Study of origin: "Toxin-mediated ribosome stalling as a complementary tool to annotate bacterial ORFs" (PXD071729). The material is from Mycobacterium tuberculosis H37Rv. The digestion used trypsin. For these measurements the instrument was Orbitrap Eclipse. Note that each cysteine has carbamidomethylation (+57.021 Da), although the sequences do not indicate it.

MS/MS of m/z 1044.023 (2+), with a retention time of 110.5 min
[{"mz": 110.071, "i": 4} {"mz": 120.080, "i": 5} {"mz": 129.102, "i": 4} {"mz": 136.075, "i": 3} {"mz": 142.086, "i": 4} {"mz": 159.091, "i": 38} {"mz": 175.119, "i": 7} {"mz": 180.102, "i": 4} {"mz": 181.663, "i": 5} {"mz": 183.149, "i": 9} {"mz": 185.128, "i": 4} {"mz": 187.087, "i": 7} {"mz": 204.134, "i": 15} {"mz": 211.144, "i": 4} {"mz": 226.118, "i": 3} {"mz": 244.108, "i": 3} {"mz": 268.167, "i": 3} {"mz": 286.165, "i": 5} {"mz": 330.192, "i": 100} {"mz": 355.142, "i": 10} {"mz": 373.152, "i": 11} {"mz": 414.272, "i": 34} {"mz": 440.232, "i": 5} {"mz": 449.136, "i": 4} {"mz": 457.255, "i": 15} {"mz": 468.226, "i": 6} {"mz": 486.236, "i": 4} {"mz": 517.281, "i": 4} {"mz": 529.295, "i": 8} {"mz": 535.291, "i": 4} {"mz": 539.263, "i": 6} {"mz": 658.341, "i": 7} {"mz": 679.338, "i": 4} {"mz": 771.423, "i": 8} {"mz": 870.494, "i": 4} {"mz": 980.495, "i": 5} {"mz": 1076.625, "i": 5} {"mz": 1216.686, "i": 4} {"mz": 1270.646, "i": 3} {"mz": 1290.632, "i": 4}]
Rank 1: EGWLALM(ox)ADDVVIEDPIGK (confidence 99%)
PTMs: oxidation on M7 | Molecular formula: C93H147N21O31S | Monoisotopic mass: 2086.0293 Da | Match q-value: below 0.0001 | Protein match: Conserved protein (Rv0760c, I6WZD7) | Protein positions: 26-44 | Measured neutral mass: 2086.031 Da
Fragment ions: 159.091 -> immonium W | 414.272 -> y4 | 204.134 -> y2 | 373.152 -> b3 | 355.142 -> b3-H2O | 183.149 -> internal PI-CO | 529.295 -> y5 | 771.423 -> y7 | 658.341 -> y6 | 539.263 -> b5-H2O | 468.226 -> b4-H2O | 870.494 -> y8 | 129.102 -> y1-H2O | 449.136 -> internal M(ox)ADD | 486.236 -> b4 | 185.128 -> internal LA | 211.144 -> internal PI | 268.167 -> internal PIG | 1270.646 -> y12 | 244.108 -> internal GW